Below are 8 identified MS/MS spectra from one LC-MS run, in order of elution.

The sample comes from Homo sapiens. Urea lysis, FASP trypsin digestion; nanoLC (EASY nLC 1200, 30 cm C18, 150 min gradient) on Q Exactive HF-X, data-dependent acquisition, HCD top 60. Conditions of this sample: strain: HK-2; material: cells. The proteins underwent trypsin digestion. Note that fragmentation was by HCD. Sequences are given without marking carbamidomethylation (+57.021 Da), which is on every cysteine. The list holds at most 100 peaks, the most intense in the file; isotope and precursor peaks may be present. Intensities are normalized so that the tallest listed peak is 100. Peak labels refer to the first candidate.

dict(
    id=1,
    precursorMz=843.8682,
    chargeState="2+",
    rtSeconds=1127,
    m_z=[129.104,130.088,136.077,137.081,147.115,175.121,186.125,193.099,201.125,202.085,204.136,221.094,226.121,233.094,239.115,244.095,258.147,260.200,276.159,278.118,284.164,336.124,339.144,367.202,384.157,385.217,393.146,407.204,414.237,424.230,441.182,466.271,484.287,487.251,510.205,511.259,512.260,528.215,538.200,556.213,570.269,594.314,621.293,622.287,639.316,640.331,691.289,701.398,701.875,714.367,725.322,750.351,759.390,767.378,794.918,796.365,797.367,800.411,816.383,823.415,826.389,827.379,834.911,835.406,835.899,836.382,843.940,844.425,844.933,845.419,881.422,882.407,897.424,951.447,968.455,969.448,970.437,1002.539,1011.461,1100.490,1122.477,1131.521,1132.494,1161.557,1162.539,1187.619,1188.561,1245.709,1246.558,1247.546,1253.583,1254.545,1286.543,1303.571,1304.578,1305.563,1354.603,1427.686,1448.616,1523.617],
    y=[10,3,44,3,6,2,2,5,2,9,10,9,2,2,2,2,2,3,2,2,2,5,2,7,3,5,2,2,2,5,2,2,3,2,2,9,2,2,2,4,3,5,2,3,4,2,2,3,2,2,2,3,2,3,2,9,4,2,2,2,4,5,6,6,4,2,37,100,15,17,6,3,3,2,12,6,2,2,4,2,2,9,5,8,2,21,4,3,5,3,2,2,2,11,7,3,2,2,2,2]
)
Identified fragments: 147.115 y1, 276.159 y2, 407.204 y3, 570.269 y4, 796.365 y6, 897.424 y7, 1011.461 y8, 1354.603 y11, 202.085 b2, 129.104 y1-H2O, 130.088 y1-NH3, 258.147 y2-H2O, 136.077 immonium Y, 137.081 immonium Y iso1, 797.367 y6 iso1
Peptide: SNMTNQNTPEYMEK [highly likely, 90%]
Mass error: +11.5 ppm
Matched intensity: 18%
Bond coverage: 9 of 13
Observed mass: 1685.722 Da
Residues whose order the peaks leave open: S1-N2, T4-Q6, P9-E10

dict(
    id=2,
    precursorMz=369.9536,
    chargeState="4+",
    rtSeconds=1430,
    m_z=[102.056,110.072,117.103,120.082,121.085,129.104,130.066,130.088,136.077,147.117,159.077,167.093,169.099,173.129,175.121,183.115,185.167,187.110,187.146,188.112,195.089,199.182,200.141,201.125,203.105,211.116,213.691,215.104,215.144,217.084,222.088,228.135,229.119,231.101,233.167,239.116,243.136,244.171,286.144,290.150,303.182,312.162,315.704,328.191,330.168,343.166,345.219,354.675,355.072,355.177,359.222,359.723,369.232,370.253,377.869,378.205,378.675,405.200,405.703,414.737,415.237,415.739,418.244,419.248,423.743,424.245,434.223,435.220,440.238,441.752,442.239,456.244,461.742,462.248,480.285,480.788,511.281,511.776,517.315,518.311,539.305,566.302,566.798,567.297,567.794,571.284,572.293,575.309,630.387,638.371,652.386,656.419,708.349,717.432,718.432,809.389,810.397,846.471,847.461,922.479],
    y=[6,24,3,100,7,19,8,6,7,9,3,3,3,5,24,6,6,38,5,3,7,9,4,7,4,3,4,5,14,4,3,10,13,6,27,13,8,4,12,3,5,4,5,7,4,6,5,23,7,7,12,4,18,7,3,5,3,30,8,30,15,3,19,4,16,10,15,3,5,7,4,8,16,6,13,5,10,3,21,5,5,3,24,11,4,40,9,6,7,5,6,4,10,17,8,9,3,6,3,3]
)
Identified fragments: 175.121 y1, 303.182 y2, 434.223 y3, 571.284 y4, 286.144 y4^2+, 708.349 y5, 354.675 y5^2+, 809.389 y6, 405.200 y6^2+, 922.479 y7, 461.742 y7^2+, 511.281 y8^2+, 575.309 y9^2+, 229.119 b2, 328.191 b3, 456.244 b4, 566.302 y9-H2O^2+, 566.798 y9-NH3^2+, 201.125 a2, 343.166 int(DVQ), 110.072 immonium H, 355.177 y5^2+ iso1, 405.703 y6^2+ iso1, 462.248 y7^2+ iso1, 567.297 y9-NH3^2+ iso1, 567.794 y9-NH3^2+ iso2, 810.397 y6 iso1
Peptide: IDVQVITHHMQR [almost certain, 99%]
Mass error: +12.6 ppm
Matched intensity: 33%
Bond coverage: 10 of 11
Observed mass: 1475.785 Da
Residues whose order the peaks leave open: I1-D2

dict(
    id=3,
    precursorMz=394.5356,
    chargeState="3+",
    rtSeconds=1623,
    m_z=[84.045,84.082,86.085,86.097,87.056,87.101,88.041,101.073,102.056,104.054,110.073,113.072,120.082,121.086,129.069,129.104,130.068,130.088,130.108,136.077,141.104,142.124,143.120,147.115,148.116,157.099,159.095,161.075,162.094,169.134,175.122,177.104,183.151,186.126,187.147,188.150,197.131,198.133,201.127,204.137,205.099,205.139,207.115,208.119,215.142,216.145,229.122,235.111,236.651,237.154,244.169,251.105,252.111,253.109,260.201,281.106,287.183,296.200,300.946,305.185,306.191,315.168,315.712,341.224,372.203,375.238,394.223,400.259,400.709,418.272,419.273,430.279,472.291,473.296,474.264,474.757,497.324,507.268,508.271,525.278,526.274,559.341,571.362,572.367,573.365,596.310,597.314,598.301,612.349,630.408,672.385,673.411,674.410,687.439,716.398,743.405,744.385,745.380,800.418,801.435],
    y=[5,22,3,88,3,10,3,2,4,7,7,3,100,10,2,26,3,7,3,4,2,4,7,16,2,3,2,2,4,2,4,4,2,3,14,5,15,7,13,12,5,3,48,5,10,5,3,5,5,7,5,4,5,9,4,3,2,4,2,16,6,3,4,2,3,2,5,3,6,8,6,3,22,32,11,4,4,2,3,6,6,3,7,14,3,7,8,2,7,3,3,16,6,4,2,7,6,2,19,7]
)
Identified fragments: 147.115 y1, 244.169 y2, 341.224 y3, 497.324 y4, 612.349 y5, 743.405 y6, 372.203 y6^2+, 800.418 y7, 400.709 y7^2+, 235.111 b2, 129.104 y1-H2O, 130.088 y1-NH3, 207.115 a2, 84.082 immonium K-NH3, 88.041 immonium D, 104.054 immonium M, 120.082 immonium F, 121.086 immonium F iso1, 130.108 y1-H2O iso1, 148.116 y1 iso1, 208.119 a2 iso1
Peptide: SFFGMDRPPK [almost certain, 98%]
Mass error: +12.7 ppm
Matched intensity: 36%
Bond coverage: 8 of 9
Observed mass: 1180.585 Da
Residues whose order the peaks leave open: S1-F2

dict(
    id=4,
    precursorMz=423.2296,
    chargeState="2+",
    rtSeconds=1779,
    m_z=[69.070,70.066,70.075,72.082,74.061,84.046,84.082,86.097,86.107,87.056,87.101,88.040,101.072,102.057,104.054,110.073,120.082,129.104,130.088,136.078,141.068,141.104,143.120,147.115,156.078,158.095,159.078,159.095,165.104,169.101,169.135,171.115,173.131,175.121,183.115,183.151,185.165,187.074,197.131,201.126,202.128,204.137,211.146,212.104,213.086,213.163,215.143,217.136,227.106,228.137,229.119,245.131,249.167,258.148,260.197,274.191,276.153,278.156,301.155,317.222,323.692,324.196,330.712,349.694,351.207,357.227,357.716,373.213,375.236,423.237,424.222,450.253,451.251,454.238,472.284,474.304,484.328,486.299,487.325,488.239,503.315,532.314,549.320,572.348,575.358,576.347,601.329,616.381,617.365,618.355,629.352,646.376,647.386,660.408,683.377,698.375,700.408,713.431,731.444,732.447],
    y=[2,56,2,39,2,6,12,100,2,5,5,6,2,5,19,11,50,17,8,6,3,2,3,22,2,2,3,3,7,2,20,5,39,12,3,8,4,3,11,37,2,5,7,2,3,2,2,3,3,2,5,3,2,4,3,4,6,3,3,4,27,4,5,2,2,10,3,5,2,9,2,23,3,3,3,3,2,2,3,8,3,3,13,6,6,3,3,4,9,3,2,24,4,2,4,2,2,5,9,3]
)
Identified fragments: 147.115 y1, 373.213 y3, 486.299 y4, 601.329 y5, 698.375 y6, 349.694 y6^2+, 245.131 b2, 129.104 y1-H2O, 130.088 y1-NH3, 258.148 y2-H2O, 217.136 a2, 70.066 immonium P, 84.046 immonium E-H2O, 84.082 immonium K-NH3, 86.097 immonium L/I, 88.040 immonium D, 102.057 immonium E, 120.082 immonium F, 87.101 immonium L/I iso1
Peptide: FPDIPEK [highly likely, 85%]
Mass error: +13.7 ppm
Matched intensity: 37%
Bond coverage: 5 of 6
Observed mass: 844.445 Da
Residues whose order the peaks leave open: P5-E6

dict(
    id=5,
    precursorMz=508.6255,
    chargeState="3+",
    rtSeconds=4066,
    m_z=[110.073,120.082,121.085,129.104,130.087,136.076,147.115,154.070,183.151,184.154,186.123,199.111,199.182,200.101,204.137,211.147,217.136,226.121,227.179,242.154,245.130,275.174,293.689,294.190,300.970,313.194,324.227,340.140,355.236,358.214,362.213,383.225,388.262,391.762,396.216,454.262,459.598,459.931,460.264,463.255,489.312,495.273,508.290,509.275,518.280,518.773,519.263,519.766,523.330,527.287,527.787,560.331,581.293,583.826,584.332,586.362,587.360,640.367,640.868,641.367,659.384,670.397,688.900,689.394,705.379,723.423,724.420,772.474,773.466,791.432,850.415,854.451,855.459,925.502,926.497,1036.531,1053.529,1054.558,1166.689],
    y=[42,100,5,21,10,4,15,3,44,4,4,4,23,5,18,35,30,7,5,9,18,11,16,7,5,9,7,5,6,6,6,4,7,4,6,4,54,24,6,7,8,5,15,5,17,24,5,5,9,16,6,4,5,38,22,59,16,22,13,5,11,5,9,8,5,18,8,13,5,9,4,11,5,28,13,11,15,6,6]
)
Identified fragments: 147.115 y1, 204.137 y2, 275.174 y3, 388.262 y4, 489.312 y5, 586.362 y6, 293.689 y6^2+, 723.423 y7, 362.213 y7^2+, 854.451 y8, 925.502 y9, 463.255 y9^2+, 527.287 y10^2+, 583.826 y11^2+, 640.367 y12^2+, 688.900 y13^2+, 459.598 y13^3+, 245.130 b2, 358.214 b3, 670.397 b6, 518.280 b9^2+, 129.104 y1-H2O, 130.087 y1-NH3, 186.123 y4-NH3^2+, 1036.531 y10-NH3, 518.773 y10-NH3^2+, 217.136 a2, 183.151 int(PL-CO), 199.111 int(PT), 199.182 int(LI-CO), 211.147 int(PL), 227.179 int(LI), 242.154 int(IQ), 355.236 int(LIQ), 523.330 int(PLIQA), 110.073 immonium H, 120.082 immonium F, 121.085 immonium F iso1, 184.154 int(PL-CO) iso1, 294.190 y6^2+ iso1, 459.931 y13^3+ iso1, 460.264 y13^3+ iso2, 527.787 y10^2+ iso1, 584.332 y11^2+ iso1, 640.868 y12^2+ iso1, 641.367 y12^2+ iso2, 855.459 y8 iso1
Peptide: FPLIQAMHPTLAGK [almost certain, 99%]
Mass error: +14.2 ppm
Matched intensity: 79%
Bond coverage: 13 of 13
Observed mass: 1522.855 Da
Residues whose order the peaks leave open: none

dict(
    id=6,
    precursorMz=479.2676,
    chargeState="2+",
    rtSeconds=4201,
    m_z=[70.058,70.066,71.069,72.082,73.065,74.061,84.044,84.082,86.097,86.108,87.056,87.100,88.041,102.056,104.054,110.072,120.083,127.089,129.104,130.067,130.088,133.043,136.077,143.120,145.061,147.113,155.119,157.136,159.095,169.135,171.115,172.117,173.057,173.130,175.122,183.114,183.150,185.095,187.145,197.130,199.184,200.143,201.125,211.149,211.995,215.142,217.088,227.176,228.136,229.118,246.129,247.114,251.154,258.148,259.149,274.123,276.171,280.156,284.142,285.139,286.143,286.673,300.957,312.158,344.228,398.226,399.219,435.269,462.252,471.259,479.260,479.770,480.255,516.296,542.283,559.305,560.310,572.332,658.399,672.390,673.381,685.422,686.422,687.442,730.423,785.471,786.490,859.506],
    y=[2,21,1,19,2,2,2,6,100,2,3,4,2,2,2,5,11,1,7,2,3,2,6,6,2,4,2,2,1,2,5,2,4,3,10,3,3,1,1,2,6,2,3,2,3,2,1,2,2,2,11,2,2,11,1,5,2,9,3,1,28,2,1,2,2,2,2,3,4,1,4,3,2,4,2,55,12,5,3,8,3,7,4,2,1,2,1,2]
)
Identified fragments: 175.122 y1, 276.171 y2, 462.252 y3, 559.305 y4, 280.156 y4^2+, 672.390 y5, 785.471 y6, 173.057 b2, 286.143 b3, 542.283 y4-NH3, 88.041 a1, 145.061 a2, 258.148 a3, 143.120 int(GL-CO), 171.115 int(GL), 199.184 int(LI-CO), 227.176 int(LI), 284.142 int(PW), 70.066 immonium P, 74.061 immonium T, 86.097 immonium L/I, 159.095 immonium W, 71.069 immonium P iso1, 87.100 immonium L/I iso1, 259.149 a3 iso1, 560.310 y4 iso1
Peptide: DGLIPWTR [almost certain, 99%]
Mass error: +13.2 ppm
Matched intensity: 61%
Bond coverage: 6 of 7
Observed mass: 956.521 Da
Residues whose order the peaks leave open: D1-G2

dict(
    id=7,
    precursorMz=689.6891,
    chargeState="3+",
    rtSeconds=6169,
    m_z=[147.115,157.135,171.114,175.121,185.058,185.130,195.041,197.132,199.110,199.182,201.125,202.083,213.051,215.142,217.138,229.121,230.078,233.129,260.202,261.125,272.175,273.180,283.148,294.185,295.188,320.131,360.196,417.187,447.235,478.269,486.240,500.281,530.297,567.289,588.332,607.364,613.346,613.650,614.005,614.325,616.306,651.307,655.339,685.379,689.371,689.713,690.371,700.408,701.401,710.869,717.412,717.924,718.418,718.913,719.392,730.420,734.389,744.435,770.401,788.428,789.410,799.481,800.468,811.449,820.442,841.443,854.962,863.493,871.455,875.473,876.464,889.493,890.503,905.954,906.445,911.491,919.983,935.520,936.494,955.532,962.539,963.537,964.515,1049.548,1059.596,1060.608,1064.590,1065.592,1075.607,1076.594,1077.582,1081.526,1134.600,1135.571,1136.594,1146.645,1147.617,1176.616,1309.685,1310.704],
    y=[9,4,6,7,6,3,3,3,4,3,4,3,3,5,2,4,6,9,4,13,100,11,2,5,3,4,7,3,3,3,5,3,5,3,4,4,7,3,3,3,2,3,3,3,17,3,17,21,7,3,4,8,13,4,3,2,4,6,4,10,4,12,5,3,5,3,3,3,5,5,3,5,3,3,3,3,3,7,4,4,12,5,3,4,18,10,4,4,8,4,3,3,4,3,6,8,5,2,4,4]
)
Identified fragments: 147.115 y1, 260.202 y2, 744.435 y6, 875.473 y7, 1075.607 y9, 1146.645 y10, 1309.685 y11, 655.339 y11^2+, 719.392 y12^2+, 820.442 y14^2+, 230.078 b2, 710.869 y12-NH3^2+, 213.051 b2-NH3, 202.083 a2
Peptide: DNPTTTQYASLMHSFILK [highly likely, 90%]
Mass error: +15.1 ppm
Matched intensity: 12%
Bond coverage: 10 of 17
Observed mass: 2066.045 Da
Residues whose order the peaks leave open: D1-N2, P3-T4, S10-L11, H13-I16

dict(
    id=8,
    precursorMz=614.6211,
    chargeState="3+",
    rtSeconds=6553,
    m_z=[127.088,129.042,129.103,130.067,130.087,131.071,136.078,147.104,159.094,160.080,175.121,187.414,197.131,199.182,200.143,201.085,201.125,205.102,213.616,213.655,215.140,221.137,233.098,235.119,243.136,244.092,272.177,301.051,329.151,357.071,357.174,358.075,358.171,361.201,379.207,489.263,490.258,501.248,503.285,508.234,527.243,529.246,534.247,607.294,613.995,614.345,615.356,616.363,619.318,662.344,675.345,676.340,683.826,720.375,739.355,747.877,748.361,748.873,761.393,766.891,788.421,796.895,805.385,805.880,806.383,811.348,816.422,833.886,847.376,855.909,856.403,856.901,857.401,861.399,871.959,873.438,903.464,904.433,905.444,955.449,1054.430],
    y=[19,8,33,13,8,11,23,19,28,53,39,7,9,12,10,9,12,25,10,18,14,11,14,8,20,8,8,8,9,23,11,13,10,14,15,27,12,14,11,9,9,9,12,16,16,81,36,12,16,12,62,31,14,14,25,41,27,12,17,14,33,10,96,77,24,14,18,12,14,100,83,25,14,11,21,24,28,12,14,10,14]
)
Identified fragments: 175.121 y1, 361.201 y2, 489.263 y3, 675.345 y4, 788.421 y5, 527.243 y7^2+, 619.318 y9^2+, 683.826 y10^2+, 747.877 y11^2+, 805.385 y12^2+, 855.909 y13^2+, 233.098 b2, 1054.430 b9, 739.355 y11-NH3^2+, 847.376 y13-NH3^2+, 205.102 a2, 329.151 int(QEA), 159.094 immonium W, 805.880 y12^2+ iso1, 806.383 y12^2+ iso2, 856.403 y13^2+ iso1, 856.901 y13^2+ iso2, 857.401 y13^2+ iso3
Peptide: MTDQEAIQDLWQWR with a sodium ion in place of a proton (+21.982 Da); the site is not settled [highly likely, 90%]
Observed mass: 1840.841 Da